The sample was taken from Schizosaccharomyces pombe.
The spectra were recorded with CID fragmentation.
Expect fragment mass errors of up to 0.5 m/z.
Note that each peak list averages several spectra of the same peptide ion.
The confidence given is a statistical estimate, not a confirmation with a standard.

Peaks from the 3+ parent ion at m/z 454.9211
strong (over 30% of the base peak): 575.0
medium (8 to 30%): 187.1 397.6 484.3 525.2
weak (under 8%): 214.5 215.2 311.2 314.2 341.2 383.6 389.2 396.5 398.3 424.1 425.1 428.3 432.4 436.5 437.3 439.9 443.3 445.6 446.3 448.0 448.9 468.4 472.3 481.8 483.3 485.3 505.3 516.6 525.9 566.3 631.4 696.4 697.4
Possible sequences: {"TIVPIHNAVNER": "90%"}
Calculated mass: 1361.7415 Da | Source protein: Putative holocytochrome-c1 synthase (SPAC24C9.02c, O13962) | Residues: 95-106 | Protein's organism: Schizosaccharomyces pombe | Residues whose order the peaks leave open: T1-I2, P4-R12
Matched peaks:
525.2 → y(9) 2+
575.0 → y(10) 2+
215.2 → b(2)
314.2 → b(3)
187.1 → a(2)